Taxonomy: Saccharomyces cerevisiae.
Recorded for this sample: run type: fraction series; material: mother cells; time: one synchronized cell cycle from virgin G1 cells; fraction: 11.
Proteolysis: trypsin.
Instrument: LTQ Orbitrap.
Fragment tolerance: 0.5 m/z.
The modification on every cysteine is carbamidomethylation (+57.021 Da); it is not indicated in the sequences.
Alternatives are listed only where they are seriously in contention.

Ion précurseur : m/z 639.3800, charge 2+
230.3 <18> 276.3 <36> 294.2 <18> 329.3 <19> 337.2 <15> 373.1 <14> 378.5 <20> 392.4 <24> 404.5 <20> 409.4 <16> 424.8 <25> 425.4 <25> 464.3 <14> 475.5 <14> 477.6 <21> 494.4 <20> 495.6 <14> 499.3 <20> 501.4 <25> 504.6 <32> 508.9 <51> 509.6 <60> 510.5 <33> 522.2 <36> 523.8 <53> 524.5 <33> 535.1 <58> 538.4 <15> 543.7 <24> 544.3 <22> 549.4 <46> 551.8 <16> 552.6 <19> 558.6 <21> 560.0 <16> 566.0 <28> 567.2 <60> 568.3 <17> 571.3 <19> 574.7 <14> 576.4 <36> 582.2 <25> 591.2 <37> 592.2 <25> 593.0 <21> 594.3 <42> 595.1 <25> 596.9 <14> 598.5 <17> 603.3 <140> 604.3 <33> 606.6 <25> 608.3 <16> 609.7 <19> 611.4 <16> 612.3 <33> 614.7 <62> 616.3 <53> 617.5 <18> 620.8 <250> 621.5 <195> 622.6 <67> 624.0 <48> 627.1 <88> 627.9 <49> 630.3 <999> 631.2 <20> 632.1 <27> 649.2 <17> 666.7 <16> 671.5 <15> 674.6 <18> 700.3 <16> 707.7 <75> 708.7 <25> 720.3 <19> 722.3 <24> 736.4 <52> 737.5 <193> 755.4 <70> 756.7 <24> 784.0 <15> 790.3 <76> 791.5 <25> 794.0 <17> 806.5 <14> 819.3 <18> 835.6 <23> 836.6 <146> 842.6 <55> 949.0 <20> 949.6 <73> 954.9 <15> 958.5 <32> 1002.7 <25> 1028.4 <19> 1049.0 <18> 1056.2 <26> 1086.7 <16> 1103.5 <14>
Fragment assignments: 425.4 (b4-NH3) | 621.5 (y5-NH3) | 630.3 (precursor-H2O^2+) | 737.5 (y6) | 836.6 (y7) | 949.6 (y8)
First choice: QTVIVVENLTR(+6.02)
Chance of being right: 90%
PTMs: a heavy SILAC label on R11; Formula: C49[13C]6H98N16O18; Monoisotopic mass: 1276.7446 Da; Error: +0.6 ppm; Backbone bonds with an ion: 3 of 10; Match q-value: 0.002; Protein: [NU+] prion formation protein 1 (NEW1, Q08972); Species: Saccharomyces cerevisiae; Residues the ladder does not order: Q1-V3, V6-R11